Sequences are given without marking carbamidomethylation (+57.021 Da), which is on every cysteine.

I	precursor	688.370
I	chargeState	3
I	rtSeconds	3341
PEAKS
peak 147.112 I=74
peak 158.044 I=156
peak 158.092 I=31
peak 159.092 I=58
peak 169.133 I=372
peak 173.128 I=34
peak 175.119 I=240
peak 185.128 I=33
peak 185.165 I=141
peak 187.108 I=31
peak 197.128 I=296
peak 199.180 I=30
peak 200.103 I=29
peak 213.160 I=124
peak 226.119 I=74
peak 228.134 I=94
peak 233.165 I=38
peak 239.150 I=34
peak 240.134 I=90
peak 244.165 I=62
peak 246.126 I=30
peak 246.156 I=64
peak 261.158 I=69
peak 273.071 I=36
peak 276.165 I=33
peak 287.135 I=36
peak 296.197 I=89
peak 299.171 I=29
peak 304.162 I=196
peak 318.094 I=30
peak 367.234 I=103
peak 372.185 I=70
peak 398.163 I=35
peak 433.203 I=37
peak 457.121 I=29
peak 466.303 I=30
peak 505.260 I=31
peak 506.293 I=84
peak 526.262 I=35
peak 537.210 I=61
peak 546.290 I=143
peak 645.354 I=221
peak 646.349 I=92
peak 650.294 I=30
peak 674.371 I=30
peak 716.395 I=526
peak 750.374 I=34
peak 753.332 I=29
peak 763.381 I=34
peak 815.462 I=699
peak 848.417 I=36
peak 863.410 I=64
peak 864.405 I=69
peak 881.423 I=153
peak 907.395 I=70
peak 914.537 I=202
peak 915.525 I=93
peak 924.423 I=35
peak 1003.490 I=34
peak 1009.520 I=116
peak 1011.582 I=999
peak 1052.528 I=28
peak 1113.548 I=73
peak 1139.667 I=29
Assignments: nothing assigned
Matches: no peptide assigned
Neutral mass: 2062.088 Da

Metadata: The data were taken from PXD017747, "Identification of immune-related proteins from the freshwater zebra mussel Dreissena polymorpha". The analysed material came from Dreissena polymorpha. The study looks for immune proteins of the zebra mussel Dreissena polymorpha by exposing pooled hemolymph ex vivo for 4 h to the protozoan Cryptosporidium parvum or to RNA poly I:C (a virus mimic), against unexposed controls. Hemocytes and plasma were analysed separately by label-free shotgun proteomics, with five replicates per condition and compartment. Proteins were proteolysed with trypsin. Measurements were performed with Q Exactive HF as the instrument.